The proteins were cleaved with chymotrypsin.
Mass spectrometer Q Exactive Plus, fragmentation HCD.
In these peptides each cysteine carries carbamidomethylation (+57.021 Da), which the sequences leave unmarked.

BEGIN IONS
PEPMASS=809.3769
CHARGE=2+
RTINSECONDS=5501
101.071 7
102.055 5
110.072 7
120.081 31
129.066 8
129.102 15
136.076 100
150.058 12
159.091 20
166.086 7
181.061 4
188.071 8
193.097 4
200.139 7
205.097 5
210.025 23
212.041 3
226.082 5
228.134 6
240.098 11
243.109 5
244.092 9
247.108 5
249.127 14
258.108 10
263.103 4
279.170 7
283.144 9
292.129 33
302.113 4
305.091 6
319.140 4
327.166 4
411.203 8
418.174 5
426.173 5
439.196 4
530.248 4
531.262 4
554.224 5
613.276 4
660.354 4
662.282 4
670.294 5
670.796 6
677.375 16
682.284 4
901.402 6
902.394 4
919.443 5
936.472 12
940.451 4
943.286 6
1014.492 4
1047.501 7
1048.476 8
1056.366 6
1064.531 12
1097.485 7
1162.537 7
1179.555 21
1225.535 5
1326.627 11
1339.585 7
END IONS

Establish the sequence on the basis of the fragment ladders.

Precursor record: m/z 809.3769 | charge 2+ | neutral mass 1616.739 Da.

Series: y; read from: C-terminus; start: water plus a proton (19.018):
y1 166.086: +147.068 = F
y2 279.170: +113.084 = L/I
y? 677.375: +398.205 = an unread stretch
y? 936.472: +259.097 = maybe C(+57.02) + V, or M + Q; order not shown
y? 1064.531: +128.059 = Q
y? 1179.555: +115.024 = D
y? 1326.627: +147.072 = F
From the final y ion to the whole peptide (MH+): 291.12 = maybe Q + Y; order not shown

From the N-terminus, the b series, with one proton (1.007) as its origin:
b? 129.066: +128.059 = maybe Q, or A + G; order not shown
b? 292.129: +163.063 = Y
b? 439.196: +147.067 = F
b? 554.224: +115.028 = D
b? 682.284: +128.060 = Q
b? 1097.485: +415.201 = an unread stretch
b? 1225.535: +128.050 = Q
b? 1339.585: +114.050 = N
The whole peptide (MH+ - H2O) lies 260.15 above the last b ion, matching maybe F + L/I; order not shown

The complement of y 677.375 lies 156.11 from b 1097.485: R

What the steps support is (128.059 Da)YFDQ(259.097 Da)RQNLF; they leave the rest open. Any L could be I.

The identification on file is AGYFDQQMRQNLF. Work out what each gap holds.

Gap 128.059 -> AG (128.059)
Gap 259.097 -> QM (259.099)
The whole peptide comes to 1616.741 Da, against 1616.739 measured.

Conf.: almost certain, 99%
Marked peaks:
mz,ion
166.09,y1
279.17,y2
677.38,y5
936.47,y7
1064.53,y8
1179.56,y9
1326.63,y10
129.07,b2
292.13,b3
439.20,b4
554.22,b5
682.28,b6
1097.49,b9
1225.54,b10
613.28,b10++
1339.59,b11
670.29,b11++
919.44,y7-NH3
1047.50,y8-NH3
1162.54,y9-NH3
101.07,a2
411.20,a4
200.14,internal NL-CO
228.13,internal NL
243.11,internal QN
244.09,internal DQ
263.10,internal FD
530.25,internal MRQN
120.08,F immonium
136.08,Y immonium
670.80,b11++ isotope